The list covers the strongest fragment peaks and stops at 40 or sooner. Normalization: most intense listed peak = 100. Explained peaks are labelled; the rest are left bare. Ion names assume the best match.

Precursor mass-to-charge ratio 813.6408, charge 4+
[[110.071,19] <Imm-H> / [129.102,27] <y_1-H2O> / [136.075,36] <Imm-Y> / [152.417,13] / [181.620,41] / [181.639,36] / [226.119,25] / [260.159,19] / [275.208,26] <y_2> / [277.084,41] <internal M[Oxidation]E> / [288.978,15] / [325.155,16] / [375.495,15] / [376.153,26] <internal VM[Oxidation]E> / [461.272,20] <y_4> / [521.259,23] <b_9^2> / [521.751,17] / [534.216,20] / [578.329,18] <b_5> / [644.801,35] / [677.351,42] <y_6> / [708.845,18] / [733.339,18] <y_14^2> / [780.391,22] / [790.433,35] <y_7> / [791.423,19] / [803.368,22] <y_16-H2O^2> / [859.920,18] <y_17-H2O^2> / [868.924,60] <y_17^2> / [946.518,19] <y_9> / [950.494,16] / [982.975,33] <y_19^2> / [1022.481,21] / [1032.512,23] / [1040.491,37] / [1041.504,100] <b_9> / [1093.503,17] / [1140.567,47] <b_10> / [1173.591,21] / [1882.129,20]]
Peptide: VLVHEYEGNVM[Oxidation]EVIGTGEEGM[Oxidation]GVISEADKK (probable)
Mass error: -1.0 ppm; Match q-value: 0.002

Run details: Species of origin: Arabidopsis thaliana. Recorded for this sample: genotype: DCS2 overexpression (YFP tag); treatment: immunoprecipitation bait DCS2 (YFP tag). Proteolytic enzyme: trypsin. The spectra come from Orbitrap Fusion, and fragmentation was by HCD.